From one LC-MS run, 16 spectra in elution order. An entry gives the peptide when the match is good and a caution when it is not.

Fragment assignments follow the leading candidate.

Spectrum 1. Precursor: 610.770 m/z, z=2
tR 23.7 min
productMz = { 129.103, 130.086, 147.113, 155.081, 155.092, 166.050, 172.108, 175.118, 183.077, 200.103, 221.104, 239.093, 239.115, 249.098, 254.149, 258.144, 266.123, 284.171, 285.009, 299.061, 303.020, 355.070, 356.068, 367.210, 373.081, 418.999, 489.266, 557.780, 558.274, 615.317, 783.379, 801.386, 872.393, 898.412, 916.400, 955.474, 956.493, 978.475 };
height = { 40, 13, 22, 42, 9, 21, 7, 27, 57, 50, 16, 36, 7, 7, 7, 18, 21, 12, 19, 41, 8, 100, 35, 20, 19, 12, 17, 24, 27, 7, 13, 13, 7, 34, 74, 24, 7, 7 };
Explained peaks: none made
Possible identities: unidentified

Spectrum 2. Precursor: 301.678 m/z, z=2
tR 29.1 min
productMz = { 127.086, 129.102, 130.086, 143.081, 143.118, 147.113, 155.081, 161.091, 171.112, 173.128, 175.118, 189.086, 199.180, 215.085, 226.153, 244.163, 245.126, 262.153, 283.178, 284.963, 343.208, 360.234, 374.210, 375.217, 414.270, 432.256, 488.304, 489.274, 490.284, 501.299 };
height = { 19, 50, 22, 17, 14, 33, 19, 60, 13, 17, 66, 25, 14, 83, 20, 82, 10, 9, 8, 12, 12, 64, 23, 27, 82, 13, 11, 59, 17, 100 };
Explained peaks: 161.091 -> y2 +AA, 489.274 -> y6, 171.112 -> b2 +IG, 143.081 -> y2-H2O, 143.118 -> a2
Possible identities:
1. IGLASAA (0.55)

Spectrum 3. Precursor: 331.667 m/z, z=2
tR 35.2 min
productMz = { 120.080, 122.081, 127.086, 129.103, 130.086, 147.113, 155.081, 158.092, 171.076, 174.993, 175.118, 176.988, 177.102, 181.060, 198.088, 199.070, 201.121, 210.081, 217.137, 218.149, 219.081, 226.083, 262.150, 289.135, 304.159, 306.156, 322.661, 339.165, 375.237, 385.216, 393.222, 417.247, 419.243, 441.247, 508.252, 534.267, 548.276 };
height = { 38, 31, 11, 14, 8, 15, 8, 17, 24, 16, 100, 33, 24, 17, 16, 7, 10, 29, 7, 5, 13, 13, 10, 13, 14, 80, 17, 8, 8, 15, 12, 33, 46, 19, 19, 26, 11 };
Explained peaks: none made
Possible identities: unknown

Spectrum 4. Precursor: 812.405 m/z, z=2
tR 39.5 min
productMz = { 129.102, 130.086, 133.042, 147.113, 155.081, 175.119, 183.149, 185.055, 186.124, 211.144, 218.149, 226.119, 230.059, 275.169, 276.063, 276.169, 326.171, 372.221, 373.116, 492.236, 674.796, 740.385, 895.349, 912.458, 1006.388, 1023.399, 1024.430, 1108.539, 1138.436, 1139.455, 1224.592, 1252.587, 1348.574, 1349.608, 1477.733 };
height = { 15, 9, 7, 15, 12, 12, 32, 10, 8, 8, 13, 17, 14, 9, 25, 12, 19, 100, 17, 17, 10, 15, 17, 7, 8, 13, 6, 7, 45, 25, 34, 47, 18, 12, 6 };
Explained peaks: 147.113 -> y1 +K, 275.169 -> y2 +Q, 372.221 -> y3 +P, 1252.587 -> b11, 1477.733 -> b13 +PQ, 129.102 -> y1-H2O, 130.086 -> y1-NH3, 912.458 -> b8-H2O, 1224.592 -> a11
Possible identities:
1. QQDPAHPRGHQPQK (0.35)
2. C(cam)DLSLM(ox)LKEAQTAK (0.20)
Another sequence also explains some of the peaks.

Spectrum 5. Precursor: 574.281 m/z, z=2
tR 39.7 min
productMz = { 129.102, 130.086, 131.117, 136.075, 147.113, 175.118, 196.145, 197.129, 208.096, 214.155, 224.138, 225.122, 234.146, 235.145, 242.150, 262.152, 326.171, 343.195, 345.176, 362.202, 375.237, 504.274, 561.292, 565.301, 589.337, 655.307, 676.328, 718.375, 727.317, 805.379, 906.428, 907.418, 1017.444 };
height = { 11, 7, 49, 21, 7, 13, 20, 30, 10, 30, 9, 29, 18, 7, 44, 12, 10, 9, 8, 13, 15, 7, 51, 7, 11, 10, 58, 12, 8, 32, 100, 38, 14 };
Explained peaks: 175.118 -> y1 +R, 805.379 -> y6, 906.428 -> y7 +T, 242.150 -> b2 +QI, 343.195 -> b3 +T, 224.138 -> b2-H2O, 225.122 -> b2-NH3, 326.171 -> b3-NH3, 214.155 -> a2, 345.176 -> int TDK
Possible identities:
1. QITDKEEER (0.40)

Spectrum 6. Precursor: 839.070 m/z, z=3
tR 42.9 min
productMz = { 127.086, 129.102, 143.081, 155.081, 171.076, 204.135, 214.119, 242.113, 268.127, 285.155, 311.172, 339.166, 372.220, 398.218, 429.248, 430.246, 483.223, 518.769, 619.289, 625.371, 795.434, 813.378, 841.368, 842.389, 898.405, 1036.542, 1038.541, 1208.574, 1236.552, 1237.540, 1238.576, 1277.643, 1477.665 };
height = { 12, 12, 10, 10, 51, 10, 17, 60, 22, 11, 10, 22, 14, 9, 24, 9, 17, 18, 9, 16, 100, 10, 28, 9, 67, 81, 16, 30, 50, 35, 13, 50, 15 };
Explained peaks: none made
Possible identities: unidentified

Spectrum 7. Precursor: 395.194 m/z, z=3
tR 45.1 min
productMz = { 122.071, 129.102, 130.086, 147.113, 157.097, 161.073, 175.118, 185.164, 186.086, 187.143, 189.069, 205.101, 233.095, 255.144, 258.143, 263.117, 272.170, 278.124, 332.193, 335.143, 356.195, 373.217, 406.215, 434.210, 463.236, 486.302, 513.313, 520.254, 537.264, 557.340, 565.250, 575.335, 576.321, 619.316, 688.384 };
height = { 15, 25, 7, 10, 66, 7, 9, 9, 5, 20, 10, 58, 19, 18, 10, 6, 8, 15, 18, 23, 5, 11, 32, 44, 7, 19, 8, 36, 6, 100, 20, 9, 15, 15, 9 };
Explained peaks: none made
Possible identities: none found

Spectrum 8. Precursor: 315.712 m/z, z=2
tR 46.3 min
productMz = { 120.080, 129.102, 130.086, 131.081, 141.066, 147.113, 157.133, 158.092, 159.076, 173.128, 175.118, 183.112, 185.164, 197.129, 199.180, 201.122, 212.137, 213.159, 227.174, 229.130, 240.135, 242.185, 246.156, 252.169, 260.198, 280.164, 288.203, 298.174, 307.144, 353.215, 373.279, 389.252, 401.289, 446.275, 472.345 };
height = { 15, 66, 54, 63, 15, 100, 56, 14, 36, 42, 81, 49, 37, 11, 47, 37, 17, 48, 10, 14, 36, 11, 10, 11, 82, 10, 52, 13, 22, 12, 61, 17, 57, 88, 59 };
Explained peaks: none made
Possible identities: none found

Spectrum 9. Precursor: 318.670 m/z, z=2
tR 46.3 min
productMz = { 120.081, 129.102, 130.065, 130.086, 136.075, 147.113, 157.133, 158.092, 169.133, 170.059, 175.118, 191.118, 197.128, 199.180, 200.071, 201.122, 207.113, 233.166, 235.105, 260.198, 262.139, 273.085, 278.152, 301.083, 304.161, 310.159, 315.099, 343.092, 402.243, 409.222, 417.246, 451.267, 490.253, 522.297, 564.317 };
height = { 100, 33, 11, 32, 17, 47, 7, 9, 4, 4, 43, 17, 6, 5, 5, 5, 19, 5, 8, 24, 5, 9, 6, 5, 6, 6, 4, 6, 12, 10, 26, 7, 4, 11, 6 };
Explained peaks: none made
Possible identities: no peptide assigned

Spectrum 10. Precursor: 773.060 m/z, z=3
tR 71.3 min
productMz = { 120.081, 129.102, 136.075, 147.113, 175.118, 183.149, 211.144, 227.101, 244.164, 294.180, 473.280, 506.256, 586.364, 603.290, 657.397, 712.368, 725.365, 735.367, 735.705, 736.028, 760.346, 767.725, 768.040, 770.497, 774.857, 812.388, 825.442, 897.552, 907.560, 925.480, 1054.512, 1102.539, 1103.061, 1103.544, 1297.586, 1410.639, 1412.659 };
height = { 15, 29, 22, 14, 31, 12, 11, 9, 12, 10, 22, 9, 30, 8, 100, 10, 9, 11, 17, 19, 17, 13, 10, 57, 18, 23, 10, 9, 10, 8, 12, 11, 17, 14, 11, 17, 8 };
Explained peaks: none made
Possible identities: not identified

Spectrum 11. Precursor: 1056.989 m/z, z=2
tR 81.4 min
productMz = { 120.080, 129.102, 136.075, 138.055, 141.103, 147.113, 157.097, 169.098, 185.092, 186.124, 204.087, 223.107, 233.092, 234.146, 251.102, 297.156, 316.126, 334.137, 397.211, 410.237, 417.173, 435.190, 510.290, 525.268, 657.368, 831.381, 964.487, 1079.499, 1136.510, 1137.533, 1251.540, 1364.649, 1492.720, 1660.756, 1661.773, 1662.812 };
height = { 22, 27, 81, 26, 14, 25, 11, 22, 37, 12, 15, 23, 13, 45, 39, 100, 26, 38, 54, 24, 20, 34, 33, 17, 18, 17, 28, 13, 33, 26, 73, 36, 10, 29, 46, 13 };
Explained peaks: none made
Possible identities: none found

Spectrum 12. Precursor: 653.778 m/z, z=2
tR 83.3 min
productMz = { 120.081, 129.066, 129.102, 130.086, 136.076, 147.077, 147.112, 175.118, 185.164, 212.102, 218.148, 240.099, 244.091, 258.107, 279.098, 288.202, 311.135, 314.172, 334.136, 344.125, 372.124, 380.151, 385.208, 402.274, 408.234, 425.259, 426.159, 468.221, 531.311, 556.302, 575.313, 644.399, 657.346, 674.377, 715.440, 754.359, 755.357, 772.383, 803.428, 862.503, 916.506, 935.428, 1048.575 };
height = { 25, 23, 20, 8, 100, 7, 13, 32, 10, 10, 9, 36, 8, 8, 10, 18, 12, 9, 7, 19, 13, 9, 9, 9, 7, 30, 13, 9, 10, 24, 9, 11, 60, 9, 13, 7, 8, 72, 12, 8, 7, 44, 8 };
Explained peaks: none made
Possible identities: unknown
Part of the spectrum fits: EQADFAIEALAK (2+, m/z 653.33): 147.112 -> y1, 218.148 -> y2, 258.107 -> b2, 402.274 -> y4, 531.311 -> y5, 644.399 -> y6, 715.440 -> y7, 862.503 -> y8

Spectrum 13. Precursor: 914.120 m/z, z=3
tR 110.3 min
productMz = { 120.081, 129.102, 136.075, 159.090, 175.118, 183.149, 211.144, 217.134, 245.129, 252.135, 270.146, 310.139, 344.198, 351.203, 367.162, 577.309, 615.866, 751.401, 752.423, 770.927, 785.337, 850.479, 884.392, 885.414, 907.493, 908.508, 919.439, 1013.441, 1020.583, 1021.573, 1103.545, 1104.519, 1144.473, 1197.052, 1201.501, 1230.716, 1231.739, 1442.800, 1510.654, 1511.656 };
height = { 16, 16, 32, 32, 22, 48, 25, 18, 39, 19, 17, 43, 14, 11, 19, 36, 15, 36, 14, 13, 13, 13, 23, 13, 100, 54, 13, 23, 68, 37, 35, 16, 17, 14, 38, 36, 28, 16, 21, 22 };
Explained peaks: none made
Possible identities: unidentified

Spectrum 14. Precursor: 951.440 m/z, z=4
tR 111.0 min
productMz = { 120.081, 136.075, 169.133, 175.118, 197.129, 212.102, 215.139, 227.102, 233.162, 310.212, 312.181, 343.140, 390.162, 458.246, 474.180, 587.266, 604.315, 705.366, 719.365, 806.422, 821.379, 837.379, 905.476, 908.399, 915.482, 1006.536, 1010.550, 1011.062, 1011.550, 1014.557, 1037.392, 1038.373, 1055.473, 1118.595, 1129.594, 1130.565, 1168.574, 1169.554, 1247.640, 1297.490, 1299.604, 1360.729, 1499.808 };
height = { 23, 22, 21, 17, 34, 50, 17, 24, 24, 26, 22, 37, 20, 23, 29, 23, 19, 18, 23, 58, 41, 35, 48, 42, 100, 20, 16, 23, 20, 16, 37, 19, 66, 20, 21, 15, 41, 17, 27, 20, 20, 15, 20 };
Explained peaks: none made
Possible identities: none found

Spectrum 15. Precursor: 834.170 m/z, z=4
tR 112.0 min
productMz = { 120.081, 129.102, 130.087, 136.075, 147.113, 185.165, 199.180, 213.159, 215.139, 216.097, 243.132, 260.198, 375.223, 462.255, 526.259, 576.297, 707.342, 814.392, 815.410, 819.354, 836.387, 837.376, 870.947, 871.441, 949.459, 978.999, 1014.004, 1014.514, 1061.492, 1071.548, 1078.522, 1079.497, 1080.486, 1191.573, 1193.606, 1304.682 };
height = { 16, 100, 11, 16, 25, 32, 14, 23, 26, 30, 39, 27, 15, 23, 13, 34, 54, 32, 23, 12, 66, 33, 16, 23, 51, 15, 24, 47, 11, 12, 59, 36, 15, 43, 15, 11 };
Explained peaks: none made
Possible identities: no confident match

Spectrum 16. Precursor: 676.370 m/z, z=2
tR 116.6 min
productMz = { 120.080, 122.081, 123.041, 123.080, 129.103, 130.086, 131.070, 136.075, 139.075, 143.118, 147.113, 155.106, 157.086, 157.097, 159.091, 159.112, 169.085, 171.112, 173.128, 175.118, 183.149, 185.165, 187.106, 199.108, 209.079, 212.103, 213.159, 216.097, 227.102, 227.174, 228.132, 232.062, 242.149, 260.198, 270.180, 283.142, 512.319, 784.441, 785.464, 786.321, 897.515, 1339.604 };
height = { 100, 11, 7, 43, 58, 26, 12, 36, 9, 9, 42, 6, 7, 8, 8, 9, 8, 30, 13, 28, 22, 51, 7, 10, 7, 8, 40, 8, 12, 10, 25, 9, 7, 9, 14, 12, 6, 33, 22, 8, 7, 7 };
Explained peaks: none made
Possible identities: no reliable match

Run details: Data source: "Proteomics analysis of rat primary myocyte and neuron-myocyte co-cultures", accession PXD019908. Material from Rattus norvegicus was analysed. The study asks how sympathetic neurons affect cardiomyocyte network dynamics and conduction, using neonatal rat cardiomyocyte monocultures and sympathetic stellate neuron–cardiomyocyte co-cultures. Label-free proteomics compared co-cultures with myocyte monocultures. Only the co-culture runs are in this set. The digestion used trypsin. Acquisition was done on Q Exactive.